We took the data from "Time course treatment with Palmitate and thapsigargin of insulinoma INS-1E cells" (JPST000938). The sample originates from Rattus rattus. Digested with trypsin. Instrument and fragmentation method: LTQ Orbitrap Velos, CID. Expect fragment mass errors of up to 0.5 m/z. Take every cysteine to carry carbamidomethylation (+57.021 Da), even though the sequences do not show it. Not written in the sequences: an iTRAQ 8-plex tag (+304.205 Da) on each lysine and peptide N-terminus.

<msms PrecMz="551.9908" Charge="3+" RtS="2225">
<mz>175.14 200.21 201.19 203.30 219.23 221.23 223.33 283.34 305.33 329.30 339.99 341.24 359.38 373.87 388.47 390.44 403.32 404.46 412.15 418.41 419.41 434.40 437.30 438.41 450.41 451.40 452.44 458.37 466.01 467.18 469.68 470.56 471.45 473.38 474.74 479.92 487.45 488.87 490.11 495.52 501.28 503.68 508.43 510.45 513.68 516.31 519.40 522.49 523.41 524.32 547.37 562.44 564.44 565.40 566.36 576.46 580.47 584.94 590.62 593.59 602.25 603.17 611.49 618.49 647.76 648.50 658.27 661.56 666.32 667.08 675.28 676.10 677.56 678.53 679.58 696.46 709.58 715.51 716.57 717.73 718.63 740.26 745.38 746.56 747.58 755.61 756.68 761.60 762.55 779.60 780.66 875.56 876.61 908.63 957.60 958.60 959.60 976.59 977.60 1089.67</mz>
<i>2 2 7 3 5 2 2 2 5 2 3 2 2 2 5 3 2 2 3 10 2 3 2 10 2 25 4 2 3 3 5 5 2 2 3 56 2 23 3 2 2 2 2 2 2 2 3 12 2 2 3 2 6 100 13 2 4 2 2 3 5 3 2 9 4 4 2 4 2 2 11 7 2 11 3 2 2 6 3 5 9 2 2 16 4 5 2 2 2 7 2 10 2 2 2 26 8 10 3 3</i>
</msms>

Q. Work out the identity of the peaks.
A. [(373.87, "b4²⁺"), (418.41, "b1"), (419.41, "b1+i"), (434.40, "y1-NH3"), (438.41, "b5²⁺"), (451.40, "y1"), (452.44, "y1+i"), (479.92, "b6-H2O²⁺"), (488.87, "b6²⁺"), (547.37, "b2"), (565.40, "y2"), (566.36, "y2+i"), (618.49, "b3"), (678.53, "y3"), (679.58, "y3+i"), (746.56, "b4"), (747.58, "b4+i"), (779.60, "y4"), (780.66, "y4+i"), (875.56, "b5"), (876.61, "b5+i"), (908.63, "y5"), (958.60, "b6-H2O"), (976.59, "b6"), (977.60, "b6+i"), (1089.67, "b7")]

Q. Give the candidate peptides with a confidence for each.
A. LEAQETLNK - 99%

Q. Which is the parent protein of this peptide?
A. Golgi integral membrane protein 4 (Golim4, Q5BJK8, Rattus norvegicus), residues 94 to 102.

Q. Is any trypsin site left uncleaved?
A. None present.